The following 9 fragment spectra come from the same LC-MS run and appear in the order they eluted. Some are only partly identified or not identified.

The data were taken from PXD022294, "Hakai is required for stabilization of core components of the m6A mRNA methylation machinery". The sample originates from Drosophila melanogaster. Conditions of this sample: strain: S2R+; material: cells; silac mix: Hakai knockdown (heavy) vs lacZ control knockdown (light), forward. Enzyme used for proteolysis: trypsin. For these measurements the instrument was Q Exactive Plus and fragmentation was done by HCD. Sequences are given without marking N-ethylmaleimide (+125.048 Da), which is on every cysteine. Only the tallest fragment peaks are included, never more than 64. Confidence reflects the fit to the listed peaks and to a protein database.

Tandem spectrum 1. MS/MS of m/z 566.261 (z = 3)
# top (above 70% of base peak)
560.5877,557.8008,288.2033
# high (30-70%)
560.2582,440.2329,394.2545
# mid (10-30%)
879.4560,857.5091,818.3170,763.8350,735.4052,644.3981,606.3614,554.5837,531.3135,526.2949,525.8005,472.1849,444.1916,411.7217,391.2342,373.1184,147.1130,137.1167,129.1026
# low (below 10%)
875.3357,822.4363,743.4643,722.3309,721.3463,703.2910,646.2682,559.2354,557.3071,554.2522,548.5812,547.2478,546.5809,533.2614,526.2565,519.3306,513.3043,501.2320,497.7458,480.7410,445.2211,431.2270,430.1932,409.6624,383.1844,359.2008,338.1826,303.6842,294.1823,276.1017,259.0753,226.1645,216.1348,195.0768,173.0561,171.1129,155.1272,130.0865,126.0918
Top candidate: [Acetyl]-KGSDESGDGSESKPFK
Certainty: good
Chemical formula: C70H109N19O30 | Monoisotopic mass: 1695.7588 Da | Bonds covered: 13 of 15
Labelled peaks: {"y1-H2O": 129.10, "y1-NH3": 130.09, "y1": 147.11, "b1": 171.11, "internal GD": 173.06, "internal SK": 216.13, "y2": 294.18, "y5++": 303.68, "y6-H2O++": 359.20, "y3": 391.23, "b8++": 409.66, "y7++": 411.72, "b4": 430.19, "y8-H2O++": 431.23, "y8++": 440.23, "y9++": 497.75, "y4": 519.33, "y10++": 526.26, "b5": 559.24, "precursor-H2O+++": 560.26, "precursor-NH3+++": 560.59, "y5": 606.36, "b6": 646.27, "b7": 703.29, "y6": 735.41, "y15++": 763.84, "b8": 818.32, "y7": 822.44, "b9": 875.34, "y8": 879.46}

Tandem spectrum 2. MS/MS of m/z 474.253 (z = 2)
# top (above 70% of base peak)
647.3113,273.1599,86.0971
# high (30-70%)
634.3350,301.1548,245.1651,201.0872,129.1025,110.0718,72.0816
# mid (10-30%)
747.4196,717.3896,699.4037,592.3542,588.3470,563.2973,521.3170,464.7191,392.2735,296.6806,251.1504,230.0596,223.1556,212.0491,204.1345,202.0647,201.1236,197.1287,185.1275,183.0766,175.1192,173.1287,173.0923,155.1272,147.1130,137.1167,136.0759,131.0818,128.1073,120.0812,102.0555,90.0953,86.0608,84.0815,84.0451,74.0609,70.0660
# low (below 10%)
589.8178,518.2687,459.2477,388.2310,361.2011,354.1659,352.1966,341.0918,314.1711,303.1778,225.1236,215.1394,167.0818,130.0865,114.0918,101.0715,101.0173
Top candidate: [Delta:H(2)C(2)]-SSIAEMKR
Certainty: tentative
Labelled peaks: {"immonium E-H2O": 84.05, "immonium K-NH3": 84.08, "a1": 86.06, "immonium L/I": 86.10, "immonium E": 102.06, "a2": 173.09, "y1": 175.12, "b2-H2O": 183.08, "b2": 201.09, "b3": 314.17, "y4": 563.30, "y5": 634.34, "y6": 747.42}

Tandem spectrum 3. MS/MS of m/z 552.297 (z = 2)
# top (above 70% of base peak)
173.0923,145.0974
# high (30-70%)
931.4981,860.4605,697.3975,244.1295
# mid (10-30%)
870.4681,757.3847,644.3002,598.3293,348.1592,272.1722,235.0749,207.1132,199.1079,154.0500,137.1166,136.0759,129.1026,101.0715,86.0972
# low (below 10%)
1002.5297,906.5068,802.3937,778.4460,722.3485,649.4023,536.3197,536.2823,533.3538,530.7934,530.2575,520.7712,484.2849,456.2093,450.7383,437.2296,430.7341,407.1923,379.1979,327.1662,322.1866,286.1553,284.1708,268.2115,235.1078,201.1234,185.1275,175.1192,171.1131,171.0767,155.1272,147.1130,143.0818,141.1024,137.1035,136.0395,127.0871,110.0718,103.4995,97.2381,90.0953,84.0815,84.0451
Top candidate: TAAYVNSIEK[Label:13C(6)15N(2)]
Certainty: firm
Chemical formula: C42[13C]6H78N10[15N]2O17 | Monoisotopic mass: 1102.5750 Da | Bonds covered: 8 of 9
Labelled peaks: {"immonium E-H2O": 84.05, "immonium L/I": 86.10, "immonium Y": 136.08, "y1-H2O": 137.12, "internal AA": 143.08, "a2": 145.10, "y1": 155.13, "b2": 173.09, "internal SI": 201.12, "internal AY-CO": 207.11, "internal AY": 235.11, "b3": 244.13, "y2": 284.17, "a4": 379.20, "b4": 407.19, "y7++": 430.73, "y4": 484.28, "y5": 598.33, "y6": 697.40, "y7": 860.46, "y8": 931.50, "y9": 1002.53}

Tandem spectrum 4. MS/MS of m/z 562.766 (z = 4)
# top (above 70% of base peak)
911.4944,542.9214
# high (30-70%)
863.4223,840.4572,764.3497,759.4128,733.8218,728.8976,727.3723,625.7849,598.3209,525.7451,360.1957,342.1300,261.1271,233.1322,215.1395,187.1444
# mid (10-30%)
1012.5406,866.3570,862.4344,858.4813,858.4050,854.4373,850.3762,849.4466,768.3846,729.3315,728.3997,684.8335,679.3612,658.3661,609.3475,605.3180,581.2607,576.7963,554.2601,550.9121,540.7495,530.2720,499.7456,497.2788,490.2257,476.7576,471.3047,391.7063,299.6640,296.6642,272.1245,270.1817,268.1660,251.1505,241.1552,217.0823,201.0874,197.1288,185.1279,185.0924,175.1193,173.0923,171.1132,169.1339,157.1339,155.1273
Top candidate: KKPEDPSSEAEALCS[Phospho]PAKR
Certainty: good
Chemical formula: C91H151N26O36PS | Monoisotopic mass: 2247.0243 Da | Bonds covered: 8 of 18
Labelled peaks: {"y1": 175.12, "internal PSS": 272.12, "b5++": 299.66, "internal PED": 342.13, "b7++": 391.71, "y4": 471.30, "y8-H3PO4++": 476.76, "y7++": 490.23, "b9++": 499.75, "y8++": 525.75, "y14+++": 550.91, "y10-H3PO4++": 576.80, "y9-H2O++": 581.26, "b5": 598.32, "y10++": 625.78, "y12-H3PO4++": 684.83, "y12++": 733.82, "y6-H3PO4": 768.38, "y6": 866.36}

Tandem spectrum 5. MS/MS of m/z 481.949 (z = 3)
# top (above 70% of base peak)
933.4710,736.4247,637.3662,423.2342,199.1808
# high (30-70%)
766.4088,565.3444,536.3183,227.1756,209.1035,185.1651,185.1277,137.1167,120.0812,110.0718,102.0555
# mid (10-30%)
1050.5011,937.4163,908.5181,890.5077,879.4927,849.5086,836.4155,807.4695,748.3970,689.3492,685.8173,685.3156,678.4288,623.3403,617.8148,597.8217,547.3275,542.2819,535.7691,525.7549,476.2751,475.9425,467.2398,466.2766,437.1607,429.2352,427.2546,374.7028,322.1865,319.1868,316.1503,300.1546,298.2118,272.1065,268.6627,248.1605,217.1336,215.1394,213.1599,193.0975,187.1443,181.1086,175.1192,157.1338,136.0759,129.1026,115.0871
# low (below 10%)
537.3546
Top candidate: K[Label:13C(6)15N(2)]ITDVLETITHR[Label:13C(6)15N(4)]
Certainty: firm
Chemical formula: C50[13C]12H108N12[15N]6O20 | Monoisotopic mass: 1442.8212 Da | Bonds covered: 9 of 11
Labelled peaks: {"immonium E": 102.06, "immonium H": 110.07, "y1": 185.13, "y4++": 268.66, "internal TDV": 316.15, "y5++": 319.19, "y2": 322.19, "y6-H2O++": 374.70, "y3": 423.23, "internal ITDV": 429.24, "b4": 466.28, "precursor-H2O+++": 475.94, "precursor-NH3+++": 476.28, "y4": 536.32, "b5": 565.34, "y10++": 597.82, "y5": 637.37, "b6": 678.43, "y6-H2O": 748.40, "y6": 766.41, "b7": 807.47, "y7": 879.49, "b8-H2O": 890.51, "b8": 908.52}

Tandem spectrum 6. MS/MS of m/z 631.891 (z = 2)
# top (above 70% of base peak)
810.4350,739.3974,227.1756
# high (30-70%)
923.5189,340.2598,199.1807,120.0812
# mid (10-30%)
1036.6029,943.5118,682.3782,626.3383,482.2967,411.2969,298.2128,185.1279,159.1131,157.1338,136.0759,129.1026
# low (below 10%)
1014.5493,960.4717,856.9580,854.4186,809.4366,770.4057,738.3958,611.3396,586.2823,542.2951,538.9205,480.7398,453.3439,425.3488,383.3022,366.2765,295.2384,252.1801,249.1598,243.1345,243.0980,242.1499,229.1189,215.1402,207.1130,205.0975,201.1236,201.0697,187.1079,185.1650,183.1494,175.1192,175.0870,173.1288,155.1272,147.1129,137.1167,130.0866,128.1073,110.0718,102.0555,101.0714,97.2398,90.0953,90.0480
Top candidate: ILLLAGAEPTVR[Label:13C(6)15N(4)]
Certainty: firm
Chemical formula: C51[13C]6H101N11[15N]4O16 | Monoisotopic mass: 1261.7633 Da | Bonds covered: 8 of 11
Labelled peaks: {"immonium E": 102.06, "internal TV-CO": 173.13, "y1": 185.13, "a2": 199.18, "internal TV": 201.12, "b2": 227.18, "internal LAG": 242.15, "internal LLA": 298.21, "b3": 340.26, "internal LLLA": 411.30, "a4": 425.35, "b4": 453.34, "y4": 482.30, "y5": 611.34, "y6": 682.38, "y7": 739.40, "y8": 810.44, "y9": 923.52, "y10": 1036.60}

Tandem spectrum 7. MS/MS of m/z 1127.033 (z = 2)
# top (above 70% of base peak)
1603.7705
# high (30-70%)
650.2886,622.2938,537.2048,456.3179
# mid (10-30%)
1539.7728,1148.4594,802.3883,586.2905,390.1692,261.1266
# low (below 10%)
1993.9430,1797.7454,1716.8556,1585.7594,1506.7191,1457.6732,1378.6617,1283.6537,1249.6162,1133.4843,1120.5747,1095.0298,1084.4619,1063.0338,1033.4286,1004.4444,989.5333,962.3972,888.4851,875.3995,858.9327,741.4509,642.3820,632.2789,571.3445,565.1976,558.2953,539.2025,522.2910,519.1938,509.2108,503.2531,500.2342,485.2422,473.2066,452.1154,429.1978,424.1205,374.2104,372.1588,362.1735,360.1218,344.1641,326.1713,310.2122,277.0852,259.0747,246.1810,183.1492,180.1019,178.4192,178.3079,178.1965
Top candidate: LMEM[Dioxidation]IPQEEMTM[Oxidation]VADPIVK
Certainty: fair
Lower-ranked matches: LM[Dioxidation]EMIPQEEMTM[Oxidation]VADPIVK - speculative
Labelled peaks for the leading candidate: {"y2": 246.18, "internal PIV": 310.21, "internal DPI": 326.17, "internal MEM[Dioxidation]": 424.12, "y4": 456.32, "a4": 509.21, "b4-H2O": 519.19, "b4": 537.20, "y5": 571.34, "a5": 622.29, "b5-H2O": 632.28, "y6": 642.38, "b5": 650.29, "y7": 741.45, "y14++": 802.39, "y15++": 858.93, "b7": 875.40, "y8": 888.49, "y9": 989.53, "b8": 1004.44, "precursor-CH4SO++": 1095.03, "y10": 1120.57, "b9": 1133.48, "y11": 1249.62, "y12": 1378.66, "y13": 1506.72, "y14-CH4SO": 1539.77, "y14-H2O": 1585.76, "y14": 1603.77, "y15": 1716.86, "b15": 1797.75}

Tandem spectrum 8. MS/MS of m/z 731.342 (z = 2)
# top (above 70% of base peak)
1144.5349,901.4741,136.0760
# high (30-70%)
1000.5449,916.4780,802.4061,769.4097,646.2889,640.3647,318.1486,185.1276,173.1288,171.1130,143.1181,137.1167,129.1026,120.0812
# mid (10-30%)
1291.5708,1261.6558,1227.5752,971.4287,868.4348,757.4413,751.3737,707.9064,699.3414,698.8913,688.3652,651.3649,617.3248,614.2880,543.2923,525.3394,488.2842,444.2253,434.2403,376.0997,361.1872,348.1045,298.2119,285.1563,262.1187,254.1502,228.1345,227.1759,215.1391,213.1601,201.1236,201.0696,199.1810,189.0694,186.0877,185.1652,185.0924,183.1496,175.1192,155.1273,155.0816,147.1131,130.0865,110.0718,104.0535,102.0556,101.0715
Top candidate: GIM[Oxidation]CFEDNIIR[Label:13C(6)15N(4)]
Certainty: firm
Chemical formula: C56[13C]6H98N12[15N]4O20S2 | Monoisotopic mass: 1460.6667 Da | Bonds covered: 8 of 10
Labelled peaks: {"immonium E": 102.06, "immonium M": 104.05, "immonium F": 120.08, "a2": 143.12, "b2": 171.11, "y1": 185.13, "b3-CH4SO": 254.15, "y2": 298.21, "b3": 318.15, "y4": 525.34, "y9-CH4SO++": 614.29, "y5": 640.36, "y9++": 646.29, "precursor-CH4SO++": 699.34, "y6": 769.41, "y7": 916.48, "y8": 1144.53, "y9-CH4SO": 1227.58, "y9": 1291.57}

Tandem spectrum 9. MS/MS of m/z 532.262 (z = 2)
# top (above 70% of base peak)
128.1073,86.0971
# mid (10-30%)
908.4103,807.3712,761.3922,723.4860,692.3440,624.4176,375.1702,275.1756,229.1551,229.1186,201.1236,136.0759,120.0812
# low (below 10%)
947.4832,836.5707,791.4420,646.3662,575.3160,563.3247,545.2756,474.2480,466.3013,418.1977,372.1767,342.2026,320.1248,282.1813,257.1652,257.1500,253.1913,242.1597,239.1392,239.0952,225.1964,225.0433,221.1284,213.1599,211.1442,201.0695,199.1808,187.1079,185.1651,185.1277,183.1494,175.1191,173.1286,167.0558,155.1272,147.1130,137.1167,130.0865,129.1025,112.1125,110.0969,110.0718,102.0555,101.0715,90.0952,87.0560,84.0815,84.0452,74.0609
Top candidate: [Acetyl]-LTDFGLCK
Certainty: good
Chemical formula: C48H74N10O15S | Monoisotopic mass: 1062.5056 Da | Bonds covered: 6 of 7
Labelled peaks: {"immonium T": 74.06, "immonium K-NH3": 84.08, "immonium L/I": 86.10, "immonium F": 120.08, "a1": 128.11, "y1-H2O": 129.10, "y1-NH3": 130.09, "y1": 147.11, "a2": 229.16, "b2-H2O": 239.14, "b2": 257.15, "internal DFG": 320.12, "b3": 372.18, "y2": 375.17, "y4": 545.28, "y5": 692.34, "y6": 807.37, "y7": 908.41}